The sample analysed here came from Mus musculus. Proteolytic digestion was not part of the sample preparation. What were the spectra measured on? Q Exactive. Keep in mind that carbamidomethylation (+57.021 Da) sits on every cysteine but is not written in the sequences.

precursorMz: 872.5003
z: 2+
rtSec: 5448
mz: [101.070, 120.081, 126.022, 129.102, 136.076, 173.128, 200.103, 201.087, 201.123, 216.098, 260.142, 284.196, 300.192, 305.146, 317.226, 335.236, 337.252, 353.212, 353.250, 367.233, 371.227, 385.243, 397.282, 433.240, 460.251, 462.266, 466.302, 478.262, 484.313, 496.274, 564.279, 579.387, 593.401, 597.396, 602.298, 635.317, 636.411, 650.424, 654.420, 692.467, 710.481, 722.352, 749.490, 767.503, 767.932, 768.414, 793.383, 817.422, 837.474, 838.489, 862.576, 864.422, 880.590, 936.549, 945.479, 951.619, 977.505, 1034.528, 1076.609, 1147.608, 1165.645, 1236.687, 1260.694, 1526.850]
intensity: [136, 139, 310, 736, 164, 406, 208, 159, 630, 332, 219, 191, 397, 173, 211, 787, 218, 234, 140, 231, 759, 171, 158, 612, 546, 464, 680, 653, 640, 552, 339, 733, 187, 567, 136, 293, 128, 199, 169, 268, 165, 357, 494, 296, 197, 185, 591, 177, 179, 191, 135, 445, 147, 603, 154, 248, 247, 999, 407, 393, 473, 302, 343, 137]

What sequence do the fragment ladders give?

For the precursor at m/z 872.5003 in charge state 2+, the neutral mass is 1742.986 Da.

y ions: C-terminus first, starting mass water plus a proton (19.018):
y? 305.146: +286.128 = an unresolved gap
y? 433.240: +128.094 = K
y? 564.279: +131.039 = M
y? 635.317: +71.038 = A
y? 722.352: +87.035 = S
y? 793.383: +71.031 = A
y? 864.422: +71.039 = A
y? 977.505: +113.083 = L/I
y? 1034.528: +57.023 = G
y? 1147.608: +113.080 = L/I
y? 1260.694: +113.086 = L/I
Step from the last y ion to MH+: 483.30 = an unresolved gap

b series | from N-terminus | start H+ (1.007):
b2 201.123: +200.116 = maybe L/I + S, or T + V; order not shown
b3 300.192: +99.069 = V
b4 371.227: +71.035 = A
b5 484.313: +113.086 = L/I
b6 597.396: +113.083 = L/I
b7 710.481: +113.085 = L/I
b8 767.503: +57.022 = G
b9 880.590: +113.087 = L/I
b10 951.619: +71.029 = A

Sequence with mass gaps: <200.116>VALLLGLAASAMK<286.128>. Read L as L or I.

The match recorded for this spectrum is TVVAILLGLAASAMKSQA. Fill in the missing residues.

The gap of 200.116 is TV, calculated 200.116.
The gap of 286.128 is SQA, calculated 286.128.
Whole peptide: calculated 1742.996 Da, measured 1742.986.

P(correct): 0.90
Identified fragments:
ion	m/z
y(11)	1034.528
b(4)	371.227
b(6)-H2O	579.387
b(5)-H2O	466.302
b(5)	484.313
b(2)	201.123
y(4)	433.240
y(8)	793.383
b(6)	597.396
b(8)-H2O	749.490
y(9)	864.422
a(2)	173.128
b(3)	300.192
y(12)	1147.608
y(7)	722.352
y(13)	1260.694
y(5)	564.279
int. SQ	216.098
b(8)	767.503
y(6)	635.317
b(7)-H2O	692.467
b(10)	951.619
y(10)	977.505
int. MK	260.142
y(2)-H2O	200.103
int. VAI	284.196
y(3)	305.146
b(7)	710.481
y(2)-NH3	201.087
int. VAIL	397.282
b(9)	880.590
y(16)-NH3	1526.850
immonium Q	101.070
b(9)-H2O	862.576